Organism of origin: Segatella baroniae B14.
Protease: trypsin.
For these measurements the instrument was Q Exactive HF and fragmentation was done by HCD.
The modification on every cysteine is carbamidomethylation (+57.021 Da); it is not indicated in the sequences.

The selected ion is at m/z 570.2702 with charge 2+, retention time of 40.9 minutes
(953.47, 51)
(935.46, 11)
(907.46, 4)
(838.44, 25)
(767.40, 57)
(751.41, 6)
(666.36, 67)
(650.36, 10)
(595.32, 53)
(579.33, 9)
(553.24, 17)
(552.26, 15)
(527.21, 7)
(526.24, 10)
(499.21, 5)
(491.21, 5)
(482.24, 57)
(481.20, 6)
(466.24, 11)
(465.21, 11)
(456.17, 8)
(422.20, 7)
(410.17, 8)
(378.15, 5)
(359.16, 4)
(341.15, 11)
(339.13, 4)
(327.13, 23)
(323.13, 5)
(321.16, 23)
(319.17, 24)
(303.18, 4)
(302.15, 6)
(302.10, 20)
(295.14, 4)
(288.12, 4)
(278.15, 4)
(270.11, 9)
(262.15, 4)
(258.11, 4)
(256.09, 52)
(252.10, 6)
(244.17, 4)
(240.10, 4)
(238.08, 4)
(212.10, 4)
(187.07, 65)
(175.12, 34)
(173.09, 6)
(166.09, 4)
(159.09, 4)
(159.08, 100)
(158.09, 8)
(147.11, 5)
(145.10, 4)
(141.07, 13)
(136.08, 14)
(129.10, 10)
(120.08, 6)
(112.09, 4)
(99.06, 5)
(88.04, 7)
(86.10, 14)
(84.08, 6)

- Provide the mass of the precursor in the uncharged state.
  That works out to 1138.526 Da: (m/z − 1.00728) × 2.

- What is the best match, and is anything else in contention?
  DAS(+27.99)ATAIYGSR
Confidence: 90%

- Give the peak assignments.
  - 175.12: y1
- 262.15: y2
- 319.17: y3
- 482.24: y4
- 595.32: y5
- 666.36: y6
- 767.40: y7
- 838.44: y8
- 953.47: y9
- 187.07: b2
- 302.10: b3
- 158.09: y1-NH3
- 302.15: y3-NH3
- 465.21: y4-NH3
- 935.46: y9-H2O
- 456.17: b5-H2O
- 527.21: b6-H2O
- 88.04: a1
- 159.08: a2
- 145.10: internal-AT-CO
- 173.09: internal-AT
- 240.10: internal-AS(+27.99)A-H2O
- 258.11: internal-AS(+27.99)A
- 270.11: internal-S(+27.99)AT-H2O
- 288.12: internal-S(+27.99)AT
- 359.16: internal-AS(+27.99)AT
- 86.10: imm(L/I)
- 112.09: imm(R-NH3)
- 136.08: imm(Y)

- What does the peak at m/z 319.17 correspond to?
  Ion: y3. m/z: 319.17. Corresponds to the last 3 residues (GSR), charge 1+.

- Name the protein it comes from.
  TonB-dependent receptor, plug (PBR_2272, D8DYL4), residues 223 to 233; it is shared, with other genes numbering 4.